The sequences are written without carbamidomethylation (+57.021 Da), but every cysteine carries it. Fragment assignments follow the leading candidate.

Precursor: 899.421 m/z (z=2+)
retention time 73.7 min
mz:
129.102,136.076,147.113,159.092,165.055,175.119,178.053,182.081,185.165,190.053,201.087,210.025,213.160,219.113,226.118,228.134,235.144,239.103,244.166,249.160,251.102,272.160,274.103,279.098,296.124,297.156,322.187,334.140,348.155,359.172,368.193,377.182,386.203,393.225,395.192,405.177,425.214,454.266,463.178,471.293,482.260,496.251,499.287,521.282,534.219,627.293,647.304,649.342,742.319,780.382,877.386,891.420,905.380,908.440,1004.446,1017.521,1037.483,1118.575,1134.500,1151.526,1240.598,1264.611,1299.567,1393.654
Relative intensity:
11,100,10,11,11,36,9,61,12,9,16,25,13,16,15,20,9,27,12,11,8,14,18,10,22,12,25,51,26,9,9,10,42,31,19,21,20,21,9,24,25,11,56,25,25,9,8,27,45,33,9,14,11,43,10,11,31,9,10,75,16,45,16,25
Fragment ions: y1 +R at 175.119, y2 +F at 322.187, y3 +A at 393.225, y4 +Q at 521.282, y5 +Q at 649.342, y6 +M at 780.382, y7 +Q at 908.440, y8 +E at 1037.483, y9 +N at 1151.526, y10 +L at 1264.611, y11 +E at 1393.654, b3 +ADF at 334.140, b4 +A at 405.177, b5 +E at 534.219, b6 +L at 647.304, y7-NH3 at 891.420, y9-NH3 at 1134.500, a4 at 377.182, internal FAE at 348.155
Peptide: ADFAELNEQMQQAFR
Confidence in the match: 90%
Modifications: none
Elemental formula: C77H116N22O26S
Monoisotopic mass: 1796.8152 Da
Neutral mass: 1796.827 Da

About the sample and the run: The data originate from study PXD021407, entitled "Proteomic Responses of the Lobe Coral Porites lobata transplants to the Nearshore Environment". Taxonomy: Porites lobata. Conditions of this sample: material: coral fragment; extract: host S9 post-mitochondrial protein fraction, tryptic digest. The proteins had been digested by trypsin. Tandem mass spectra were obtained on Q Exactive by means of HCD fragmentation.